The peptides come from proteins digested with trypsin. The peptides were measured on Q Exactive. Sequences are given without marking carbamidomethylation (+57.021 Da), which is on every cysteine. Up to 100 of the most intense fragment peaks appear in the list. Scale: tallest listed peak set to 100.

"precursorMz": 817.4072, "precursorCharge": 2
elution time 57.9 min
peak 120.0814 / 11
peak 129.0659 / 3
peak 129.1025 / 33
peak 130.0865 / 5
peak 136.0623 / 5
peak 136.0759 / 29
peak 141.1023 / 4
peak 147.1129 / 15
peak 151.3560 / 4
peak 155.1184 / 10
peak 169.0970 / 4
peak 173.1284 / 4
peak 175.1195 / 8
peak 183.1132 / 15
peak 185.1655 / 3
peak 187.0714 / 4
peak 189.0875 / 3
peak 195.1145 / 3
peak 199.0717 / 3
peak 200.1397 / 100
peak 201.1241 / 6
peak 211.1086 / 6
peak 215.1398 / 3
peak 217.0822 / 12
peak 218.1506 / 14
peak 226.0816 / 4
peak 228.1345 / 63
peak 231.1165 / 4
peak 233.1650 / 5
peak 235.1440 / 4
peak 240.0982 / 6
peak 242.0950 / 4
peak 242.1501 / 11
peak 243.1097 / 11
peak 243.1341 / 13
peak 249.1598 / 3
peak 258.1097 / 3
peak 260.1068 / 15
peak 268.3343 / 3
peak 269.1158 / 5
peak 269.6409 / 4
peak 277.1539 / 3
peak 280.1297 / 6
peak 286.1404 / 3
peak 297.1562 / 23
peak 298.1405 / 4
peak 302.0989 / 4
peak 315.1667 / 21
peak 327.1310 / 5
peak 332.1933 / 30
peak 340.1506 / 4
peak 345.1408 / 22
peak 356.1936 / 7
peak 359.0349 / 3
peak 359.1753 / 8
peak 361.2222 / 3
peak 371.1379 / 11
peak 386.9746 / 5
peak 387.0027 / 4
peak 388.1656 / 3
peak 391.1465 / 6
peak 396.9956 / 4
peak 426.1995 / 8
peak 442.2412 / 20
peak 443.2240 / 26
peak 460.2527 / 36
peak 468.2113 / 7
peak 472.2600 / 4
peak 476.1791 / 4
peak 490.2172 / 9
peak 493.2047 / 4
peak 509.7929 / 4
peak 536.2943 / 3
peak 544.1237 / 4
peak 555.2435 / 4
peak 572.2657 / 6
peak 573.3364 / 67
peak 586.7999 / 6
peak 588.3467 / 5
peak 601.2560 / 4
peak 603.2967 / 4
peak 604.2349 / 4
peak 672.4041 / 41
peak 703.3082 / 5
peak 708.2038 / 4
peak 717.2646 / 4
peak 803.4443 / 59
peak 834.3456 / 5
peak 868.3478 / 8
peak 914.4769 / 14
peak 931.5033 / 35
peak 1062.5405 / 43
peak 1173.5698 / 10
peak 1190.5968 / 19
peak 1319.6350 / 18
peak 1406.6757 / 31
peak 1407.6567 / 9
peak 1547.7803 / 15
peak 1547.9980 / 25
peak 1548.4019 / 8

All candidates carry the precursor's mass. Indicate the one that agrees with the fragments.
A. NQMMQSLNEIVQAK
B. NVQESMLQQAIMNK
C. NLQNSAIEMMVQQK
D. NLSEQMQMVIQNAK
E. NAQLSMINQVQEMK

Choose D, NLSEQMQMVIQNAK.

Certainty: confident, 99%
Annotated peaks: 129.1025 is y1-H2O, 130.0865 is y1-NH3, 147.1129 is y1, 189.0875 is internal-SE-CO, 199.0717 is internal-SE-H2O, 200.1397 is a2, 201.1241 is y2-NH3, 211.1086 is b2-NH3, 217.0822 is internal-SE, 218.1506 is y2, 228.1345 is b2, 231.1165 is internal-MV, 240.0982 is internal-EQ-H2O, 242.1501 is internal-IQ, 243.1097 is internal-QN, 258.1097 is internal-EQ, 260.1068 is internal-QM, 297.1562 is b3-H2O, 298.1405 is b3-NH3, 315.1667 is b3, 327.1310 is internal-SEQ-H2O, 332.1933 is y3, 345.1408 is internal-SEQ, 356.1936 is internal-IQN, 359.1753 is internal-QMV, 388.1656 is internal-QMQ, 391.1465 is internal-MQM, 426.1995 is b4-H2O, 442.2412 is y4-H2O, 443.2240 is y4-NH3, 460.2527 is y4, 472.2600 is internal-QMVI, 476.1791 is internal-SEQM, 490.2172 is internal-MQMV, 555.2435 is b5-NH3, 572.2657 is b5, 573.3364 is y5, 672.4041 is y6, 703.3082 is b6, 803.4443 is y7, 914.4769 is y8-NH3, 931.5033 is y8, 1062.5405 is y9, 1173.5698 is y10-NH3, 1190.5968 is y10, 1319.6350 is y11, 1406.6757 is y12